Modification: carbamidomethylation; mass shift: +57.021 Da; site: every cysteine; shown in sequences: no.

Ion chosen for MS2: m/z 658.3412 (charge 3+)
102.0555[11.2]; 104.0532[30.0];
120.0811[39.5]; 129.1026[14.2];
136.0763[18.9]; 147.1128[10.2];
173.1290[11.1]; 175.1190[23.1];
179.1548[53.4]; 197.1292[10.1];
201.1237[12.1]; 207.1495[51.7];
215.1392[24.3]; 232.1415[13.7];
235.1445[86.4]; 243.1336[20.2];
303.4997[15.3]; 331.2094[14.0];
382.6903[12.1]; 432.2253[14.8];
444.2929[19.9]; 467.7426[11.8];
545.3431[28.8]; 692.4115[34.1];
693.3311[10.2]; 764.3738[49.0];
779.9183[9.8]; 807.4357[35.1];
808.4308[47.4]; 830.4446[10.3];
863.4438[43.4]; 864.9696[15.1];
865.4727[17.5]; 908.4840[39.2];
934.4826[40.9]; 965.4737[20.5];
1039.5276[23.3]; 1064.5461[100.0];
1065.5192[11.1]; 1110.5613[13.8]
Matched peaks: 175.1190 y1 +R, 232.1415 y2 +G, 331.2094 y3 +V, 444.2929 y4 +I, 545.3431 y5 +T, 692.4115 y6 +F, 807.4357 y7 +D, 908.4840 y8 +T, 1039.5276 y9 +M, 1110.5613 y10 +A, 693.3311 b5, 764.3738 b6 +A, 382.6903 b6(2+), 863.4438 b7 +V, 432.2253 b7(2+), 934.4826 b8 +A, 467.7426 b8(2+), 1065.5192 b9 +M, 197.1292 int. TI-H2O, 215.1392 int. TI, 102.0555 imm(E), 104.0532 imm(M), 120.0811 imm(F), 136.0763 imm(Y)
Best match: YRPEFAVAMTDFTIVGR (confidence 0.99)
Chemical formula: C90H137N23O25S; Calculated mass: 1971.9877 Da; Mass error: +7.1 ppm; From protein: GNAT family N-acetyltransferase (KB449_11805, A0ABT6TI67); Order taken from the database: Y1-F5

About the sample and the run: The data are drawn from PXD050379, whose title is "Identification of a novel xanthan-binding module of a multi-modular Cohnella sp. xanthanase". Sample from Cohnella sp. Cleaved with trypsin. Instrument: Q Exactive HF (fragmentation by HCD).